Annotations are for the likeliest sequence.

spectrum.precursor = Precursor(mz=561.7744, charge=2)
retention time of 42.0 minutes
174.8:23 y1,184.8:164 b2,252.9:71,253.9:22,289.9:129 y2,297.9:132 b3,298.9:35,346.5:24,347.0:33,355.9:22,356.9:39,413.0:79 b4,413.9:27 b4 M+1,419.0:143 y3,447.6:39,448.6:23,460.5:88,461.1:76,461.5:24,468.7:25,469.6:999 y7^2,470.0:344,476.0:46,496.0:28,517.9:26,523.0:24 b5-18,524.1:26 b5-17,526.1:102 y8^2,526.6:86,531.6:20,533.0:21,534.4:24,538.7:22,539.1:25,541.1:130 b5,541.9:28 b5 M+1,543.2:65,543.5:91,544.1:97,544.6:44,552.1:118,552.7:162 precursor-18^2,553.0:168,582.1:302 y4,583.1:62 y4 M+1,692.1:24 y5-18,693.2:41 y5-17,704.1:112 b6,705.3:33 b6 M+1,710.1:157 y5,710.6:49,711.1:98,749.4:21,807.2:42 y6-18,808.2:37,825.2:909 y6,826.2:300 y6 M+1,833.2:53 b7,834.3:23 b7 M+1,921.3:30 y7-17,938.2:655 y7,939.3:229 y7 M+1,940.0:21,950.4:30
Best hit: ALLDQYEDR
Assignment confidence: 99%
Modifications: none; Chemical formula: C48H75N13O18; Share of listed intensity explained: 72%; Precursor neutral mass: 1121.534 Da; Order not fixed by the main ion series: none

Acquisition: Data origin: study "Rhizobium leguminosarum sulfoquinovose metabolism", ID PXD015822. Sampled organism(s): Rhizobium cf. leguminosarum. Conditions of this sample: material: whole cell lysate; treatment: sulfoquinovose. Protease for the digest: trypsin. MS/MS on LTQ Orbitrap Elite, fragmentation by CID. The fragment scans are low resolution (about ±0.5 m/z).